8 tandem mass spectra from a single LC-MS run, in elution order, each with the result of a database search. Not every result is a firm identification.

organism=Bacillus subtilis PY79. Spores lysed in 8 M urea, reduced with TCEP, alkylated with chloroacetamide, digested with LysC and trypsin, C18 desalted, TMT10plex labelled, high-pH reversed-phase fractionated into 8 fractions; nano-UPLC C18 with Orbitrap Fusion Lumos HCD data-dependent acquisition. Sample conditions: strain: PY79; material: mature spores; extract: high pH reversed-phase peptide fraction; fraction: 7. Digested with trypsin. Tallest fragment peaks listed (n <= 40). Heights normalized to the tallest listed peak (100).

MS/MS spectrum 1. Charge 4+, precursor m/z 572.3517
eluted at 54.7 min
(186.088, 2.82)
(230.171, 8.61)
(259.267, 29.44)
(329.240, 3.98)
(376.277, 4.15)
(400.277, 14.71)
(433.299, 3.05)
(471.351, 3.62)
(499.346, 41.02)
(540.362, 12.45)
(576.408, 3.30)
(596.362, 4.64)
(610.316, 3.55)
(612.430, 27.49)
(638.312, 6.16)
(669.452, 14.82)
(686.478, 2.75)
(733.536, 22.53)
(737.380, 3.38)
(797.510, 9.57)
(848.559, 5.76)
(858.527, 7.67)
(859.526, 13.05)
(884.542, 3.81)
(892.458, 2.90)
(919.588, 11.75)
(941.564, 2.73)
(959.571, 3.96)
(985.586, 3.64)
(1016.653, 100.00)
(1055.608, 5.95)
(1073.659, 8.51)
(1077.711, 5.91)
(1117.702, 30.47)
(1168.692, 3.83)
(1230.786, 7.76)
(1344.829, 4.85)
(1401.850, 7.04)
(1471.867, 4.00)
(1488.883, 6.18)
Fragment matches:
186.088,int(GQ)
230.171,whole tag
329.240,b1+
376.277,y1+
400.277,b2+
471.351,a3+
499.346,b3+
612.430,b4+
669.452,b5+
733.536,y2+
797.510,b6+
848.559,y3+
884.542,b7+
941.564,b8+
1016.653,y5+
1055.608,b9+
1117.702,y6+
1168.692,b10+
1230.786,y7+
1344.829,y8+
1401.850,y9+
1471.867,y10-NH3+
1488.883,y10+
Putative peptide: [TMT6plex]-VAVIGQSGNLTPADK[TMT6plex]K[TMT6plex] picked at isotope +1
ID confidence: 0.99
Backbone bonds with an ion: 14 of 15

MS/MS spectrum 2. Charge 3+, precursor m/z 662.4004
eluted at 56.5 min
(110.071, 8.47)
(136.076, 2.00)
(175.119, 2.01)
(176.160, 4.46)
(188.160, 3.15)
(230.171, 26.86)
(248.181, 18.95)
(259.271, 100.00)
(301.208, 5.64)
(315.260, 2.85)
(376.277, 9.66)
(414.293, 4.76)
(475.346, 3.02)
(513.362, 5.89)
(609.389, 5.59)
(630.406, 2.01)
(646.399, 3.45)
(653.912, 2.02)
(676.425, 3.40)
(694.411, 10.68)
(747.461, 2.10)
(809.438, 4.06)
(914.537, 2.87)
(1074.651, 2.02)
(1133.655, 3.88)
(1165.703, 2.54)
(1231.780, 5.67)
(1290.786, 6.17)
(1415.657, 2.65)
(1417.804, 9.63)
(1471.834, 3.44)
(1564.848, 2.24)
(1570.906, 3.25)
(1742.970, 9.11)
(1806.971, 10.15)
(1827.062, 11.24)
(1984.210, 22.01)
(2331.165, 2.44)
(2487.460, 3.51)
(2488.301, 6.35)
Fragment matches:
136.076,immonium Y
230.171,whole tag
301.208,b1+
376.277,y1+
414.293,b2+
513.362,b3+
676.425,b4+
694.411,y5+
747.461,b5+
809.438,y6+
1290.786,b8+
1471.834,y10+
1570.906,y11+
Putative peptide: [TMT6plex]-AIVYAAK[TMT6plex]N[Deamidated]GGGFK[TMT6plex] picked at isotope +1
ID confidence: 0.90
Backbone bonds with an ion: 8 of 12

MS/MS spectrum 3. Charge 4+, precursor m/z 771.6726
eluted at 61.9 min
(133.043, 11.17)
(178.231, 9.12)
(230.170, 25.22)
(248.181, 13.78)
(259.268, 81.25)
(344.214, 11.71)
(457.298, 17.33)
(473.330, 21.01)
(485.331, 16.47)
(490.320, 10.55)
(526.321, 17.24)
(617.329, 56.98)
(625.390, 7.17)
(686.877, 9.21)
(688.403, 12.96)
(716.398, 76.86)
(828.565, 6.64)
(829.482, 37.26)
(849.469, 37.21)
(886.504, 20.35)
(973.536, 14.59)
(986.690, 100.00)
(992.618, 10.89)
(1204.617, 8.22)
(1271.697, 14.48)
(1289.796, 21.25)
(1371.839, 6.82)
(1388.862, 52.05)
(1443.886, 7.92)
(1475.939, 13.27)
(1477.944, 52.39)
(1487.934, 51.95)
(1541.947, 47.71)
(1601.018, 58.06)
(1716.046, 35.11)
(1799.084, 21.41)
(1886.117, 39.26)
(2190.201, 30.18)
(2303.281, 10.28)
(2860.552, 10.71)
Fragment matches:
133.043,immonium C(cam)
230.170,whole tag
344.214,b1+
457.298,b2+
473.330,y2+
485.331,y4-NH3++
617.329,b3+
688.403,a4+
716.398,b4+
829.482,b5+
886.504,b6+
973.536,b7+
986.690,y4+
1289.796,y7+
1371.839,y8-NH3+
1388.862,y8+
1487.934,y9+
1601.018,y10+
1716.046,y11+
1799.084,y12-CH4SO+
1886.117,y13-CH4SO+
2190.201,y16-CH4SO+
2303.281,y17-CH4SO+
Putative peptide: [TMT6plex]-NIC[Carbamidomethyl]VIGSC[Carbamidomethyl]SM[Oxidation]DLVVTSDK[TMT6plex]RPK[TMT6plex] picked at isotope +1
ID confidence: 0.99
Backbone bonds with an ion: 14 of 20

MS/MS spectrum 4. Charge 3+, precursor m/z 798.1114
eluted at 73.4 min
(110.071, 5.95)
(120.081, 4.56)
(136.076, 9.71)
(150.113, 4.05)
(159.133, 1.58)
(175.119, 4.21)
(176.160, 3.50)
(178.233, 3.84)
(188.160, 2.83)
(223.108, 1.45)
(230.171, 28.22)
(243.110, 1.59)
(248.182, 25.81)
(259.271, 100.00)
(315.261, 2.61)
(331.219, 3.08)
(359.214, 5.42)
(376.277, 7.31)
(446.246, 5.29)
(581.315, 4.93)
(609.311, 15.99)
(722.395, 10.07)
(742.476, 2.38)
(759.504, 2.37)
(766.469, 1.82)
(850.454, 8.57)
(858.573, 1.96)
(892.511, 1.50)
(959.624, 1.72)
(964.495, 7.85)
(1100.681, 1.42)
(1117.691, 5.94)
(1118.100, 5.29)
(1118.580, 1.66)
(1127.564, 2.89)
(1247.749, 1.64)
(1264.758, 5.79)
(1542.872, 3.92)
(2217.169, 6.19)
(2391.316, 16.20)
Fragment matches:
120.081,immonium F
136.076,immonium Y
175.119,y1+
230.171,whole tag
331.219,a1+
359.214,b1+
446.246,b2+
581.315,a3+
609.311,b3+
722.395,b4+
742.476,y4-NH3+
759.504,y4+
850.454,b5+
858.573,y5+
959.624,y6+
964.495,b6+
1117.691,y8+
1127.564,b7+
1264.758,y9+
2391.316,precursor+
Putative peptide: [TMT6plex]-ESYLQNYFGTTVNIK[TMT6plex]R picked at isotope +1
ID confidence: 0.99
Backbone bonds with an ion: 12 of 15

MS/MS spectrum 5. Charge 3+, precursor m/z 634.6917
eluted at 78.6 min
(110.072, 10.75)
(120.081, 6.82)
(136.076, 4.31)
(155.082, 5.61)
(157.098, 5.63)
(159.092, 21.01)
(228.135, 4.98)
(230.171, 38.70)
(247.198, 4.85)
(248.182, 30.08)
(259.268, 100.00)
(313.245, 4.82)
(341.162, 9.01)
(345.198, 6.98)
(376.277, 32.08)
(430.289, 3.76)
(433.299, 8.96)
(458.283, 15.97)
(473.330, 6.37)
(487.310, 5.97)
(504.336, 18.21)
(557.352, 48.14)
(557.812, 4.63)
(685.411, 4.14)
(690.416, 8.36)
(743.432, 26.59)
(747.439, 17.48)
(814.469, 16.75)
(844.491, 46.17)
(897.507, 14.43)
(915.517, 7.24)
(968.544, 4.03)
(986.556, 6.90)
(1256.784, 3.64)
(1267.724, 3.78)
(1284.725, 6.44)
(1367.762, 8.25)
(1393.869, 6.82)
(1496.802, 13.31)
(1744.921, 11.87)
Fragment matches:
155.082,int(PG)
159.092,immonium W
230.171,whole tag
341.162,int(PGW)
345.198,b1+
376.277,y1+
430.289,a2+
458.283,b2+
487.310,y2-NH3+
504.336,y2+
557.352,b3+
690.416,y3+
743.432,b4+
747.439,y4+
814.469,b5+
844.491,y5+
897.507,b6-H2O+
915.517,b6+
968.544,b7-H2O+
986.556,b7+
Putative peptide: [TMT6plex]-DIVWATAAPGWQK[TMT6plex] picked at isotope +1
ID confidence: 0.99
Backbone bonds with an ion: 12 of 12

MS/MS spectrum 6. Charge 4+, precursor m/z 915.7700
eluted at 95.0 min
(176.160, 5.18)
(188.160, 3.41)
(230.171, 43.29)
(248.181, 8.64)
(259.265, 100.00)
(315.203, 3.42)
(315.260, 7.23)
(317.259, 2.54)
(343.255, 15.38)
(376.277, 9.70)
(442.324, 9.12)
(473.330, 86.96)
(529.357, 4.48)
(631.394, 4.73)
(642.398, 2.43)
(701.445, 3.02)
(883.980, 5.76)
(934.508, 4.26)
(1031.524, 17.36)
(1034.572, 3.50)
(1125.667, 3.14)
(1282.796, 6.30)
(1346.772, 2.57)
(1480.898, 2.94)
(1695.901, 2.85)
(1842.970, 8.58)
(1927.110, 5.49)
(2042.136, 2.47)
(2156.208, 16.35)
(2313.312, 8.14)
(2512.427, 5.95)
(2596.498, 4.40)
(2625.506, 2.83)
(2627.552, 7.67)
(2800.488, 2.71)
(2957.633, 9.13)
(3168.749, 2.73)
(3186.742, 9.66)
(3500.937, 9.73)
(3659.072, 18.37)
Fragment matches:
230.171,whole tag
315.260,a1+
343.255,b1+
376.277,y1+
442.324,b2+
473.330,y2+
529.357,b3+
701.445,y4+
1031.524,b9+
1034.572,y7+
1695.901,b13+
1842.970,b14+
2313.312,b16+
2627.552,y17+
2957.633,b22+
Putative peptide: [TMT6plex]-LVSGGTGDDSK[TMT6plex]GYFIK[TMT6plex]PTIFADLDPK[TMT6plex] picked at isotope +2
ID confidence: 0.90
Backbone bonds with an ion: 11 of 25

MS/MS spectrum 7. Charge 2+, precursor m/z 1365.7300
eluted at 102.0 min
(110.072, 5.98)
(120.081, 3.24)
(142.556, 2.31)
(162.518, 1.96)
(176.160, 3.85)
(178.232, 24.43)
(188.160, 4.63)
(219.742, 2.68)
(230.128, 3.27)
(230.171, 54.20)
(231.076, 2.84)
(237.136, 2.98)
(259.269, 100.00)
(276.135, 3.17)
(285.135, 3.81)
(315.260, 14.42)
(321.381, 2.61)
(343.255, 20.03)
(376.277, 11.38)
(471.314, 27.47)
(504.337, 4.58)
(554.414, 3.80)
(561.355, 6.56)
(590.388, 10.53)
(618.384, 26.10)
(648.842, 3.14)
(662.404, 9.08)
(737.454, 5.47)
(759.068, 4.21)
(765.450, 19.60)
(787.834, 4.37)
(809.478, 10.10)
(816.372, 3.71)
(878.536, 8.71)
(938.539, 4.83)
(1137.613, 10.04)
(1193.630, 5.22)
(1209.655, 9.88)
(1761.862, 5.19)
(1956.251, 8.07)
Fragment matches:
110.072,immonium H
120.081,immonium F
230.171,whole tag
237.136,int(HV)
276.135,int(QF)
285.135,int(FH)
315.260,a1+
343.255,b1+
376.277,y1+
471.314,b2+
504.337,y2+
561.355,y3+
590.388,a3+
618.384,b3+
662.404,y4+
737.454,a4+
765.450,b4+
809.478,y5+
878.536,b5+
1137.613,y8+
Putative peptide: [TMT6plex]-IQFFLSQN[Deamidated]FHVAEQFTGQK[TMT6plex] picked at isotope +2
ID confidence: 0.50
Not ruled out: [TMT6plex]-IQFFLSQ[Deamidated]NFHVAEQFTGQK[TMT6plex] picked at isotope +2, 0.30; [TMT6plex]-IQFFLSQNFHVAEQFTGQK[TMT6plex] picked at isotope +3, 0.10

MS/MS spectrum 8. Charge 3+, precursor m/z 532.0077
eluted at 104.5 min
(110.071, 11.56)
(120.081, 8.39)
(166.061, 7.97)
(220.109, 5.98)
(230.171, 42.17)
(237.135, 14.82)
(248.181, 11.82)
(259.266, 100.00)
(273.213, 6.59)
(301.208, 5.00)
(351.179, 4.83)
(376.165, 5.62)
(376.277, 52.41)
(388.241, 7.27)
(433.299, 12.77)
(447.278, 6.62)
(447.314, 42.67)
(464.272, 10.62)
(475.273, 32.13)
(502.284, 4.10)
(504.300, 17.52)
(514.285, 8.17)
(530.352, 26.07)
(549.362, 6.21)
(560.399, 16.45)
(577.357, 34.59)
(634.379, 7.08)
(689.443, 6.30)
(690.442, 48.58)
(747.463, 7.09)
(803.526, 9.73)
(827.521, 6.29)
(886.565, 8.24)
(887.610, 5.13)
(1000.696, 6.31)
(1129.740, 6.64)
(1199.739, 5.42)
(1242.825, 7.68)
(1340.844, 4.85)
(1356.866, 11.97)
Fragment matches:
120.081,immonium F
230.171,whole tag
376.277,y1+
447.314,y2+
464.272,b2+
549.362,a3+
560.399,y3+
577.357,b3+
689.443,y4+
690.442,b4+
803.526,b5+
886.565,b6-H2O+
1129.740,y8+
1199.739,b9-H2O+
Putative peptide: [TMT6plex]-FSLLLTEIAK[TMT6plex] picked at isotope +1
ID confidence: 0.99
Backbone bonds with an ion: 8 of 9